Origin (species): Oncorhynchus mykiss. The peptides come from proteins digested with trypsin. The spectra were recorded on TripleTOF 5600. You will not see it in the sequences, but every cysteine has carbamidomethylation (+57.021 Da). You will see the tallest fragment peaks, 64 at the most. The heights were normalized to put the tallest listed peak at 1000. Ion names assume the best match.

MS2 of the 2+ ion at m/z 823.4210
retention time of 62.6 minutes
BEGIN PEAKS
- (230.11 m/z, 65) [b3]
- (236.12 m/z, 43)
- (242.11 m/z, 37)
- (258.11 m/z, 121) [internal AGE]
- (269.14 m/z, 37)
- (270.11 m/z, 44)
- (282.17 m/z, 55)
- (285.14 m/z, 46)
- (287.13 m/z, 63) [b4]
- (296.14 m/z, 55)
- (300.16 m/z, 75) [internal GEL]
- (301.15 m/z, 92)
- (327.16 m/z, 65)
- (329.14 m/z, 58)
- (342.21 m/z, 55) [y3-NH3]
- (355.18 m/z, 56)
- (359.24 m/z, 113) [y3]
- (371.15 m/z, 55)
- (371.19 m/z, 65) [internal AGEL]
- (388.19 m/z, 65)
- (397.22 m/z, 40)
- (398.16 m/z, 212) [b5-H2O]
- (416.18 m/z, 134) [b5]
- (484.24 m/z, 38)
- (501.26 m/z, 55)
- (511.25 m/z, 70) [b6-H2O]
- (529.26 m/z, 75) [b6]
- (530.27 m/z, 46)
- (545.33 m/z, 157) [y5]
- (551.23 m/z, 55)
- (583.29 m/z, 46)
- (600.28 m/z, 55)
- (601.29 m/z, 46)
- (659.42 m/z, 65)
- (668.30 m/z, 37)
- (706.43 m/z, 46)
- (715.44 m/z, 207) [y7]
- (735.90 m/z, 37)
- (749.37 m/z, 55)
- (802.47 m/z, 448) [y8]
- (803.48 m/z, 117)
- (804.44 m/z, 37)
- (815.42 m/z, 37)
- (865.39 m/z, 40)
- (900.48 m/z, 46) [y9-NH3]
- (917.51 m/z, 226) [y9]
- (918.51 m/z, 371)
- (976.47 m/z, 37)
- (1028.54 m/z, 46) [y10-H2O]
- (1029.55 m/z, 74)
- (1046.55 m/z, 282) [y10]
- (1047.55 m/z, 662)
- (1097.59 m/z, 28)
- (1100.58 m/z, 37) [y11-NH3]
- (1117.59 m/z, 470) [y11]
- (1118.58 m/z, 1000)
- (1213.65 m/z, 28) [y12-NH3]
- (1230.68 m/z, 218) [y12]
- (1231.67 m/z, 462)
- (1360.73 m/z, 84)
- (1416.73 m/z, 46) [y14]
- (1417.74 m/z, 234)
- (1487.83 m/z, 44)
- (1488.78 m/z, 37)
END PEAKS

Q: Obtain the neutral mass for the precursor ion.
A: 1644.827 Da, the result of (m/z minus 1.00728) times 2.

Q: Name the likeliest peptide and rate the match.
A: SAAGELAEDSGLSVLAR
Posterior probability: 99%

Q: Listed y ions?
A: y3, y5, y7, y8, y9, y10, y11, y12 and y14.

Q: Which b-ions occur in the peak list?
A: b3, b4, b5 and b6.